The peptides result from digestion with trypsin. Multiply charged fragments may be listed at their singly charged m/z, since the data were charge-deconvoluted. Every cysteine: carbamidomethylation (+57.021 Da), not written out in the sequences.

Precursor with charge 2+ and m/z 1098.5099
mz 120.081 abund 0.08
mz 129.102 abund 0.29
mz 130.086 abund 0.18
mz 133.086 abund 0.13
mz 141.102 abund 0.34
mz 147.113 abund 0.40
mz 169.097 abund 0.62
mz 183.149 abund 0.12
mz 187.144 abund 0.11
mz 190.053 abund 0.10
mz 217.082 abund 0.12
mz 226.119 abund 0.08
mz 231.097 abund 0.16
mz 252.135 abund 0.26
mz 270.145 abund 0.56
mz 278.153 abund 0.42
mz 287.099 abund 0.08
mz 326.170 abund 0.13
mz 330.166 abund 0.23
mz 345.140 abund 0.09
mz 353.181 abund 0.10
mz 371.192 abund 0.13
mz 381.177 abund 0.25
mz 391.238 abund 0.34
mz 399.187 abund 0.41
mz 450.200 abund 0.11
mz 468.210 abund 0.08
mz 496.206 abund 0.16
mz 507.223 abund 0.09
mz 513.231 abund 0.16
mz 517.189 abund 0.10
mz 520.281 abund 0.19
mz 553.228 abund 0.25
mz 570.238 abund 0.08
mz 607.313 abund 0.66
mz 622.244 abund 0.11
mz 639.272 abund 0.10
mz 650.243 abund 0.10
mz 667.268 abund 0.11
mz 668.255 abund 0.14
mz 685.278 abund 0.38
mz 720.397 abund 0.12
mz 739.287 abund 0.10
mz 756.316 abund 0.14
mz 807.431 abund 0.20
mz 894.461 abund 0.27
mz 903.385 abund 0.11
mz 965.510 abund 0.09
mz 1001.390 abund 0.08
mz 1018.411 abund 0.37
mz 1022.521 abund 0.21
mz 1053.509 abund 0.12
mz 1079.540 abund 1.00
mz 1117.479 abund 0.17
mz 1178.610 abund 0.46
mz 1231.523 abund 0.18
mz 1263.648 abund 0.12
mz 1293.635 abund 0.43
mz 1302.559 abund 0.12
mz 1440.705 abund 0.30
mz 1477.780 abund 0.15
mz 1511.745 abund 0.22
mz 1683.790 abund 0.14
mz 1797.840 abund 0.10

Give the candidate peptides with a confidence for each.
PATENGDAFDVGGASSISELMK
Reliability: very high, 99%

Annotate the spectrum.
imm F: 120.081
y1-H2O+: 129.102
y1-NH3+: 130.086
a2+: 141.102
y1+: 147.113
b2+: 169.097
int(SE): 217.082
int(TE): 231.097
b3-H2O+: 252.135
b3+: 270.145
y2+: 278.153
int(NGD): 287.099
int(ISE): 330.166
int(TEN): 345.140
a4+: 371.192
b4-H2O+: 381.177
y3+: 391.238
b4+: 399.187
b5-NH3+: 496.206
b5+: 513.231
y4+: 520.281
b6-NH3+: 553.228
y5+: 607.313
b7-H2O+: 667.268
b7-NH3+: 668.255
b7+: 685.278
y6+: 720.397
b8-NH3+: 739.287
b8+: 756.316
y7+: 807.431
y8+: 894.461
b9+: 903.385
b10-NH3+: 1001.390
b10+: 1018.411
y10+: 1022.521
y11+: 1079.540
b11+: 1117.479
y12+: 1178.610
b13+: 1231.523
y13+: 1293.635
b14+: 1302.559
y14+: 1440.705
y15+: 1511.745
y17+: 1683.790
y18+: 1797.840